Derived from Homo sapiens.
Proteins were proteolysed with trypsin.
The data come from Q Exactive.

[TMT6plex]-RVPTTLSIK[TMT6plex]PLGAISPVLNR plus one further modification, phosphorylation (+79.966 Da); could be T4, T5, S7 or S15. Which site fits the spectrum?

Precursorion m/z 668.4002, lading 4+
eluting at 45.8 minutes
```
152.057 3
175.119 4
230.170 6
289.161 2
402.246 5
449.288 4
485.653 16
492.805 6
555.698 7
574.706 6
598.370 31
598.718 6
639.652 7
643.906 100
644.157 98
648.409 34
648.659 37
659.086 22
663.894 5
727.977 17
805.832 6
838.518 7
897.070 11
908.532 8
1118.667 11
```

The site turns out to be S15: [TMT6plex]-RVPTTLSIK[TMT6plex]PLGAIS[Phospho]PVLNR. b9+++ at 485.653, b9++ at 727.977 and b13++ at 897.070: consistent with S15, not with S7. A fit to b9+++ at 485.653, b9++ at 727.977 and b13++ at 897.070 is obtained with S15 and not with T5. The modification must be on S15, not on T4, to fit b9+++ at 485.653, b9++ at 727.977 and b13++ at 897.070.

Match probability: 99%
Assignments: 175.119 y1, 230.170 cleaved tag, 289.161 y2, 402.246 y3, 449.288 b6++, 485.653 b9+++, 492.805 b7++, 555.698 b11+++, 574.706 b12+++, 598.370 y5, 643.906 prec-H3PO4++++, 644.157 prec-H3PO4++++ isotope, 663.894 prec-H2O++++, 727.977 b9++, 838.518 y14-H3PO4++, 897.070 b13++, 908.532 y9-H3PO4, 1118.667 y11-H3PO4